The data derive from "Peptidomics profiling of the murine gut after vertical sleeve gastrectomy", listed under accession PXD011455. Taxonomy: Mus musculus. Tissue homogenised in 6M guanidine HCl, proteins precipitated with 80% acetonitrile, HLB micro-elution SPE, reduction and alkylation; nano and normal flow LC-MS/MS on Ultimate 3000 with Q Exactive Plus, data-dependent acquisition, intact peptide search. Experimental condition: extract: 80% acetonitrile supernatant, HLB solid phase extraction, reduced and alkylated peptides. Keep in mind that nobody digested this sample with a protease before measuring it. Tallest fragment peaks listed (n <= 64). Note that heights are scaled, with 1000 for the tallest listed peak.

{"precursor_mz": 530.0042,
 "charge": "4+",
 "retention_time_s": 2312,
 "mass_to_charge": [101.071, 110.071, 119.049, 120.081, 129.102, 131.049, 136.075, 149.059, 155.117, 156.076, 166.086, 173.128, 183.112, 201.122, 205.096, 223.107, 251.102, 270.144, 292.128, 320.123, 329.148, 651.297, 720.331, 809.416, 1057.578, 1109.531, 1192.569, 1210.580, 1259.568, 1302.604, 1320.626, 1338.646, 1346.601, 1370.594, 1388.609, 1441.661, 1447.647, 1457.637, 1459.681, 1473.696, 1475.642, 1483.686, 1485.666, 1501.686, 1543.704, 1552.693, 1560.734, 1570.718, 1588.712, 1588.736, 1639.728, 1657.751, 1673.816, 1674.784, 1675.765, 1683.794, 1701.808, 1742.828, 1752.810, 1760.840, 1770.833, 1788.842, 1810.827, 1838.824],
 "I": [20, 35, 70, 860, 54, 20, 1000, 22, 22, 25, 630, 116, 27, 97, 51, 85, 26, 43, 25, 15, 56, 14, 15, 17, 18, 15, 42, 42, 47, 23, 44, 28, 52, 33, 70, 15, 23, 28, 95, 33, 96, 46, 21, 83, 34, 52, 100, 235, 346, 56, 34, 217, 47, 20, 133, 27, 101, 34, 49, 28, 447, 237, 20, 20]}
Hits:
  LSSYQTNKERHDELSYF, 0.90
Theoretical neutral mass: 2115.9861 Da | Precursor error: +0.7 ppm | Share of listed intensity explained: 68% | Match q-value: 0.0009 | Measured neutral mass: 2115.988 Da
Explained peaks: 101.071 = imm(Q); 110.071 = imm(H); 120.081 = imm(F); 136.075 = imm(Y); 166.086 = y_1; 173.128 = a_2; 183.112 = b_2-H2O; 201.122 = b_2; 223.107 = SY-CO internal; 251.102 = SY internal; 270.144 = b_3-H2O; 292.128 = YQ internal; 329.148 = y_2; 1459.681 = b_12; 1560.734 = a_13; 1570.718 = b_13-H2O; 1588.736 = b_13; 1673.816 = a_14; 1683.794 = b_14-H2O; 1701.808 = b_14; 1760.840 = a_15; 1770.833 = b_15-H2O; 1788.842 = b_15